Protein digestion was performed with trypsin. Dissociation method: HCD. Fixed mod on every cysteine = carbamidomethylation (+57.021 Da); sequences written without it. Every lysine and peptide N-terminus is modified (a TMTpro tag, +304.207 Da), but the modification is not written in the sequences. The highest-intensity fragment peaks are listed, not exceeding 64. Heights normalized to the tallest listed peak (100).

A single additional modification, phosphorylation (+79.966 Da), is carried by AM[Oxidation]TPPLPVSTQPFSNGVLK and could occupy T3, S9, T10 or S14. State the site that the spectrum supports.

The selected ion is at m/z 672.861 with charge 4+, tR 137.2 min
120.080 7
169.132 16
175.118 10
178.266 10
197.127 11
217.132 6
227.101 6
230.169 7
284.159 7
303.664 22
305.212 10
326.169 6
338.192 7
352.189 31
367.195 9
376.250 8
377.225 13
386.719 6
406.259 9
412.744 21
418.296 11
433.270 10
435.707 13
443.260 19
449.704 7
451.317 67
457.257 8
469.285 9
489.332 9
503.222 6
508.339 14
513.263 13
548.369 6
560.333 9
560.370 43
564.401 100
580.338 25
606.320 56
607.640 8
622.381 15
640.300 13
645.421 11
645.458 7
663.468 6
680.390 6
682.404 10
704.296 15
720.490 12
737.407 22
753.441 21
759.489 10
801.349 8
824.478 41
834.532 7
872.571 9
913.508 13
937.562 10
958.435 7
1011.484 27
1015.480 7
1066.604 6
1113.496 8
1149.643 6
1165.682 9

Supporting ion data: b3 at 704.296, b4 at 801.349 and b6 at 1011.484. Fit: T3, not S9. b3 at 704.296, b4 at 801.349 and b6 at 1011.484: consistent with T3, not with T10. The observation of b3 at 704.296, b6 at 1011.484 and y8 at 1165.682 is consistent with T3 and inconsistent with S14. Answer: T3 (AM[Oxidation]T[Phospho]PPLPVSTQPFSNGVLK).

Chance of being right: 98%
Explained peaks: 120.080 imm. F | 284.159 int PVS | 305.212 cleaved tag | 376.250 b1 | 451.317 y1 | 503.222 int PFSNG | 513.263 int PVSTQ | 564.401 y2 | 606.320 b3-H3PO4 | 640.300 b3-CH4SO | 645.458 y3-H2O | 663.468 y3 | 704.296 b3 | 720.490 y4 | 801.349 b4 | 834.532 y5 | 913.508 b6-H3PO4 | 1011.484 b6 | 1165.682 y8